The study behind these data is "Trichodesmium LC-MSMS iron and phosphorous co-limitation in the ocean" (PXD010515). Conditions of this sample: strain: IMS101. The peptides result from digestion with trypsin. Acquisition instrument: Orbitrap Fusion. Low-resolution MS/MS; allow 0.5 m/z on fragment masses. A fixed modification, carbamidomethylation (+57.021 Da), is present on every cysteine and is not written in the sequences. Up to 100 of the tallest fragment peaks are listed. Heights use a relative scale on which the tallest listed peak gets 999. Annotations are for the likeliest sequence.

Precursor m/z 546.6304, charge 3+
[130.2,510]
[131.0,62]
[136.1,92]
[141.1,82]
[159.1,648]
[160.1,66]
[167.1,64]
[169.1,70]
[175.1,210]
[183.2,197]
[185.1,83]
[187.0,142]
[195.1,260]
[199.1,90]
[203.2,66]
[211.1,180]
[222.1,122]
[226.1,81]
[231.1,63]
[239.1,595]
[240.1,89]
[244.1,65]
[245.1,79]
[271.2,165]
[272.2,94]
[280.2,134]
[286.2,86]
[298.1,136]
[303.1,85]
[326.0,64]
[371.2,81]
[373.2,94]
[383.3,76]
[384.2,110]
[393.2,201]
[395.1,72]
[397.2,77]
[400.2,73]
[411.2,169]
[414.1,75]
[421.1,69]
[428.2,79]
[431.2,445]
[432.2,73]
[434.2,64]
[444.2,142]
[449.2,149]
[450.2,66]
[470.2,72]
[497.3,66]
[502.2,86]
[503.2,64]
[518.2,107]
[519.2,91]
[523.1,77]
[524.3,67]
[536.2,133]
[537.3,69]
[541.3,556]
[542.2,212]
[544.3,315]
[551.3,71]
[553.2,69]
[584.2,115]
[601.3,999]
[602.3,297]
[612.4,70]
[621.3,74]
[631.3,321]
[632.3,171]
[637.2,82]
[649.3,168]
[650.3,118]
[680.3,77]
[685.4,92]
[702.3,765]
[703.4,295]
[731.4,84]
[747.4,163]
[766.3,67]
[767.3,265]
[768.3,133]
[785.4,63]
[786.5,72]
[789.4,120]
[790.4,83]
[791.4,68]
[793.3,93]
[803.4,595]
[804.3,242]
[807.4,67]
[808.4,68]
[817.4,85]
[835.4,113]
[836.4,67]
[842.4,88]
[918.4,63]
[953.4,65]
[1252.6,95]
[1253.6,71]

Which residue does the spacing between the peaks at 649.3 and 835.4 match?
Observed difference: 186.1. Matching residue: tryptophan (W). Residue mass: 186.1.

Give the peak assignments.
y1 = 175.1, y2 = 303.1, y3 = 431.2, y4 = 544.3, y5 = 601.3, y6 = 702.3, y7 = 803.4, b2 = 239.1, b4 = 449.2, b5 = 536.2, b6 = 649.3, b7 = 835.4, y2-17 = 286.2, y5-17 = 584.2, y6-17 = 685.4, y7-18 = 785.4, y7-18^2 = 393.2, b5-18 = 518.2, b6-18 = 631.3, b8-18 = 918.4, a2 = 211.1, a6 = 621.3, W immonium = 159.1, y3 isotope = 432.2, y5 isotope = 602.3, b6-18 isotope = 632.3, y6 isotope = 703.4, y7 isotope = 804.3, b7 isotope = 836.4

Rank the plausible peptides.
THPLSLWTTGLQQR 0.99

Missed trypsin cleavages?
None were missed.

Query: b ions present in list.
b2, b4, b5, b6 and b7.

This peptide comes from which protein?
Acetolactate synthase, large subunit (Tery_1928, Q113Z1), residues 240 to 253.

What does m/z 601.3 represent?
The signal at m/z 601.3 is annotated y5: the last 5 residues (GLQQR), charge 1+.